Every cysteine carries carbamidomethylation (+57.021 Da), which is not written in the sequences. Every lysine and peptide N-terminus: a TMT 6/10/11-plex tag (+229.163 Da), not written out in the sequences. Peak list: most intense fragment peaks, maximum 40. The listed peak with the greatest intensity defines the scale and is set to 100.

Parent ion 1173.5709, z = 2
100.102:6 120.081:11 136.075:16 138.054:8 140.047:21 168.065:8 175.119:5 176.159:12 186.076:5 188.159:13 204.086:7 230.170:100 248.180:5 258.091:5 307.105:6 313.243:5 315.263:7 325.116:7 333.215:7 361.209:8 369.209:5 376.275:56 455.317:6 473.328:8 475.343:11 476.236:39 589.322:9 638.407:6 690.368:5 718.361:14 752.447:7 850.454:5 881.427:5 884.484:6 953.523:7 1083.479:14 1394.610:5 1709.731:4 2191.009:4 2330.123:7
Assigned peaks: {"y1+ +K": 376.275, "y2+ +V": 475.343, "y3+ +Y": 638.407, "y4+ +N": 752.447, "y6+ +SN": 953.523, "b1+ +M": 361.209, "b2+ +D": 476.236, "b3+ +L": 589.322, "b4+ +E": 718.361, "b5+ +Y": 881.427, "b7+ +SD": 1083.479, "a1+": 333.215, "a4+": 690.368, "Imm-F": 120.081, "Imm-Y": 136.075, "whole tag": 230.170}
Peptide call: MDLEYSDFYSNNYVK
Est. probability: 99%
Elemental formula: C101[13C]8H158N20[15N]2O33S | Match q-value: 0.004 | Protein match: C-type lectin domain-containing protein (NEMVEDRAFT_v1g198924, A7RLP1) | Position in protein: 458-472 | Organism: Nematostella vectensis | Order not fixed by the main ion series: S6-D7, F8-Y9, S10-N11

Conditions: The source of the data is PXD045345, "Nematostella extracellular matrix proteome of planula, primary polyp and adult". The sample analysed here came from Nematostella vectensis. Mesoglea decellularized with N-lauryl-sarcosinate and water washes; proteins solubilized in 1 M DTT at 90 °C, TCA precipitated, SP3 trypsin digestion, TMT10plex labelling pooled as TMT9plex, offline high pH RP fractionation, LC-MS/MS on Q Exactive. The sample: material: decellularized mesoglea (extracellular matrix). Digestion enzyme: trypsin. These spectra were measured on Q Exactive.